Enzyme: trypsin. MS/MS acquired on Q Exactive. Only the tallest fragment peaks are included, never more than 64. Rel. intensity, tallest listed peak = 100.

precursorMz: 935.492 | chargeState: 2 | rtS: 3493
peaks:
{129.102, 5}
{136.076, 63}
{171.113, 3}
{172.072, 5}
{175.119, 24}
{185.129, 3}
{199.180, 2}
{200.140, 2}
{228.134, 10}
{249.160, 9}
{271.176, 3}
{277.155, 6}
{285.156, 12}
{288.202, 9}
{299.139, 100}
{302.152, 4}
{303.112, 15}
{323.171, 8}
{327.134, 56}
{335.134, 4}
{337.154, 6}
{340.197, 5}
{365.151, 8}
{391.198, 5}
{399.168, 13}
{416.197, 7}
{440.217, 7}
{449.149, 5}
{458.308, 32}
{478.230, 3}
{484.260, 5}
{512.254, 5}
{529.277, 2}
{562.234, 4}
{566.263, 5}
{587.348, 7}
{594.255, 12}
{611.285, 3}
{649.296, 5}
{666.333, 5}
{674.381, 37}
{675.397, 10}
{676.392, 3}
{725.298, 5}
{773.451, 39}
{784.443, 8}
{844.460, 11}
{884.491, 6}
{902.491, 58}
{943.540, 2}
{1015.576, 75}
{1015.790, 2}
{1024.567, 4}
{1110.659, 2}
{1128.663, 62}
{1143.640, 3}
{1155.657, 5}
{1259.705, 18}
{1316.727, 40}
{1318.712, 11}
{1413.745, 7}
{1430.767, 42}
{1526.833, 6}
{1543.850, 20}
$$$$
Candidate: YYLNGMLLEVSEGIIR (99%)
PTMs: none | Molecular formula: C85H136N20O25S | Calculated mass: 1868.9706 Da | Explained intensity: 84% | Measured neutral mass: 1868.969 Da | Order not shown by the fragments: G13-I14
Ion assignments:
y1 +R	175.119
y2 +I	288.202
y4 +GI	458.308
y5 +E	587.348
y6 +S	674.381
y7 +V	773.451
y8 +E	902.491
y9 +L	1015.576
y10 +L	1128.663
y11 +M	1259.705
y12 +G	1316.727
y13 +N	1430.767
y14 +L	1543.850
b2 +YY	327.134
b3 +L	440.217
b5 +NG	611.285
y2-NH3	271.176
y8-H2O	884.491
y10-H2O	1110.659
y13-NH3	1413.745
y14-NH3	1526.833
b5-NH3	594.255
b6-NH3	725.298
a2	299.139
internal-GI	171.113
internal-NG	172.072
internal-LN-CO	200.140
internal-LN	228.134
internal-YL-CO	249.160
internal-YL	277.155
internal-LNG	285.156
internal-GML	302.152
internal-NGM	303.112
internal-YLN	391.198
internal-LNGM	416.197
immonium Y	136.076